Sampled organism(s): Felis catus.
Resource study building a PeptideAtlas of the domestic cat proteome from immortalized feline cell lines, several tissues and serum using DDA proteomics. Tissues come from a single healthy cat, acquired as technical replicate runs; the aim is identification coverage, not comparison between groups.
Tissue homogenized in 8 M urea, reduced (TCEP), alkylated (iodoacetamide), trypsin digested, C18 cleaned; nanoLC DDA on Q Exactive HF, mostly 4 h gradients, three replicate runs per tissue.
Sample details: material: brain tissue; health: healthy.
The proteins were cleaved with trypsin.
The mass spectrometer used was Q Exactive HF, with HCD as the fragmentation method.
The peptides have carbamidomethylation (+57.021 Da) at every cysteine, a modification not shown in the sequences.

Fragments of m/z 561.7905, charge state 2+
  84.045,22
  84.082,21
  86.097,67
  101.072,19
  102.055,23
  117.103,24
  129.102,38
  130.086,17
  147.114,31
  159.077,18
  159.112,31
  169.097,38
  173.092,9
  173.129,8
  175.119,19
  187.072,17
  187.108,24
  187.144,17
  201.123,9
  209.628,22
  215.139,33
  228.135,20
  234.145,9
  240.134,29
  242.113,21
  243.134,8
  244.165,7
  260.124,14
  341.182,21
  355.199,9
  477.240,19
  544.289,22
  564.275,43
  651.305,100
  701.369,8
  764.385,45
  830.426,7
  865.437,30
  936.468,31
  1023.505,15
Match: VSATLSSGSASR
How sure: 99%
Also possible: n/a
Mods: none
Formula: C44H79N15O19
Theoretical neutral mass: 1121.5677 Da
Precursor mass error: -1.1 ppm
Cleavages seen: 8 of 11
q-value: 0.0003
Protein: C4a anaphylatoxin (A0ABI7YU38)
Organism: Felis catus
Residues whose order the peaks leave open: G8-S11
Annotated peaks: imm L/I (86.097), int SA (159.077), a2 (159.112), b2-H2O (169.097), int AT (173.092), int LS-CO (173.129), y1 (175.119), b2 (187.108), int TL-CO (187.144), int LS (201.123), int TL (215.139), b3-H2O (240.134), int SAT-H2O (242.113), int SAT (260.124), b4-H2O (341.182), y5 (477.240), y6 (564.275), y7 (651.305), y8 (764.385), y9 (865.437), y10 (936.468), y11 (1023.505)